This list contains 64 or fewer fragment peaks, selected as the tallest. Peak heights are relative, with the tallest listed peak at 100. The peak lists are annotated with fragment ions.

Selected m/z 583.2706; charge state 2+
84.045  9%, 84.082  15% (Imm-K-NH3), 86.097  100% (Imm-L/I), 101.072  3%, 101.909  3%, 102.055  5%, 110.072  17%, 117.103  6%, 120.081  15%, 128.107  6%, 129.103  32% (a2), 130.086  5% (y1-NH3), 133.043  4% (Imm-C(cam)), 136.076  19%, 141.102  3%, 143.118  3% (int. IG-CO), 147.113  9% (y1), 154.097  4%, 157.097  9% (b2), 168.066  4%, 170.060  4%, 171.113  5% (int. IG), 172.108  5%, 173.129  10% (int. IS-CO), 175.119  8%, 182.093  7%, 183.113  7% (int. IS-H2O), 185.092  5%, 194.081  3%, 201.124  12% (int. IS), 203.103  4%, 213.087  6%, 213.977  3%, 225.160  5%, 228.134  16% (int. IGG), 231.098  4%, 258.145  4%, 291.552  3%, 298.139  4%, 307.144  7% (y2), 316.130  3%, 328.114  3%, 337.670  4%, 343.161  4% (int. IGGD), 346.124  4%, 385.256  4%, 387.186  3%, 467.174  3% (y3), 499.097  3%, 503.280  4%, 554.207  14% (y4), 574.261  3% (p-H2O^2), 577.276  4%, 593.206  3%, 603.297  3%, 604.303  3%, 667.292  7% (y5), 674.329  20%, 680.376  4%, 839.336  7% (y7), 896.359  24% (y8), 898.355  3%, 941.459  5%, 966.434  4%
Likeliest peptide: GVIGGDISC(cam)C(cam)K (0.99)
Theoretical neutral mass: 1164.5267 Da; Precursor error: -0.1 ppm; Matched intensity: 55%; From protein: Urokinase plasminogen activator surface receptor (LOC127366580, A0A8C4DPT5); Residues: 168-178; Precursor neutral mass: 1164.527 Da

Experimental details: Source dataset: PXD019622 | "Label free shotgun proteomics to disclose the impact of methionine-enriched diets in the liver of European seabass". Biological source: Dicentrarchus labrax. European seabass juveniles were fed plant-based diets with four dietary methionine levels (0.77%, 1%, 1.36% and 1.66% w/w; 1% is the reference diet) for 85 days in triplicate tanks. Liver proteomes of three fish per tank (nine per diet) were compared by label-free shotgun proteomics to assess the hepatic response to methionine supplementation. The sample: material: liver; time: 85 days of feeding. For digestion, trypsin was used. Spectra from Q Exactive.